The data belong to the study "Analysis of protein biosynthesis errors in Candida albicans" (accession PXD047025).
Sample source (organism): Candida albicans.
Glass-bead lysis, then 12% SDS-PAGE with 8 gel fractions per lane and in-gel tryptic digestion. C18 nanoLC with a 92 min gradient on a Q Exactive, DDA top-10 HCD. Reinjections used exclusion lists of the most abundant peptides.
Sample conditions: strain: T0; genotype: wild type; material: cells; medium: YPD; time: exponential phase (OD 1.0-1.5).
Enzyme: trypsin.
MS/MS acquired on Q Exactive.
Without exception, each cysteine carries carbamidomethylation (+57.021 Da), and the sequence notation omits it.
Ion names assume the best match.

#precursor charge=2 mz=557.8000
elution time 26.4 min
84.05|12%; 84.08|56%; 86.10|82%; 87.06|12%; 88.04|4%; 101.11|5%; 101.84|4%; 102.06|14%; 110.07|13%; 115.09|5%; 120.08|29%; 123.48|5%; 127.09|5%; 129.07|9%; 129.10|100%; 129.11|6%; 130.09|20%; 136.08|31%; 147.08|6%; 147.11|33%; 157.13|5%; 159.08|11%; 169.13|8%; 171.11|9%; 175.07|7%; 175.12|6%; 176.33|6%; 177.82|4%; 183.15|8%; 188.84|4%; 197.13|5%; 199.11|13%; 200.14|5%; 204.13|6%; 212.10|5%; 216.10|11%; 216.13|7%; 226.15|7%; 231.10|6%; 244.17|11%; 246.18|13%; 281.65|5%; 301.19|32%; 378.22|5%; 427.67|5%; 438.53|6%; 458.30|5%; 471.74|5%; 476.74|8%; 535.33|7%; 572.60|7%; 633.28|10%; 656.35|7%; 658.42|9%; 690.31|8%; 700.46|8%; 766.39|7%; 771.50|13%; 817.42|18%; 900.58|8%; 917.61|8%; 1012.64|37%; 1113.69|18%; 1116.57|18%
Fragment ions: 147.11 is y1 +K, 244.17 is y2 +P, 301.19 is y3 +G, 817.42 is y8, 199.11 is b2 +TP, 129.10 is y1-H2O, 130.09 is y1-NH3, 226.15 is y2-H2O, 171.11 is a2, 84.08 is imm K-NH3, 101.11 is imm K
Sequence: TPVSVVCAGPK
Posterior probability: 0.99
Mods: only the fixed ones
Formula: C48H83N13O15S
Monoisotopic mass: 1113.5852 Da
Explained intensity: 35%
Measured neutral mass: 1113.585 Da
Residues the ladder does not order: T1-P2, S4-A8